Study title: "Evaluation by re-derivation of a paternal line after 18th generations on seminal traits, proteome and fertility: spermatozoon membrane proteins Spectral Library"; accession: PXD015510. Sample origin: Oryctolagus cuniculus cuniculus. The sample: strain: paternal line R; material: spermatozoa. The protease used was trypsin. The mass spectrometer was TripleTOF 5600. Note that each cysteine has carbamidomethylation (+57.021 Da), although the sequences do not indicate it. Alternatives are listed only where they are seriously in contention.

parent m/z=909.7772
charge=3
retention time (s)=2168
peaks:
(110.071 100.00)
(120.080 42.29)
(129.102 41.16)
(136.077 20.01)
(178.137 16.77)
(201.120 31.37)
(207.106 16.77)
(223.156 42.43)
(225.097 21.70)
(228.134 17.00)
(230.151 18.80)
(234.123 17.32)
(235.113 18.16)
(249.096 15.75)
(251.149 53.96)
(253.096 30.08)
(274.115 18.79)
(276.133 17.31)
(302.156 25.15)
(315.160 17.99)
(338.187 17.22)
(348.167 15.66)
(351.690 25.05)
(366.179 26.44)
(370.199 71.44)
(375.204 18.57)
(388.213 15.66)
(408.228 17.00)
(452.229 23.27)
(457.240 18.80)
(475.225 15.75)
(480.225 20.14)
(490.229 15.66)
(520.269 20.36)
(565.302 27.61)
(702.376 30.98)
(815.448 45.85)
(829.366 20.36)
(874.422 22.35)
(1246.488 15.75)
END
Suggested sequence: HLHSINLLSSEGGGYEHDINFLM(ox)K [tentative]
Precursor neutral mass: 2726.310 Da
Fragment ions:
251.149	b_2
388.213	b_3
702.376	b_6
351.690	b_6 2+
815.448	b_7
408.228	b_7 2+
129.102	y_1-H2O
230.151	y_2-CH4SO
370.199	b_3-H2O
223.156	a_2
225.097	HS internal
228.134	IN internal
253.096	HD internal
366.179	HDI internal
375.204	INF internal
452.229	HSIN internal
490.229	DINF internal
110.071	imm. H
120.080	imm. F
136.077	imm. Y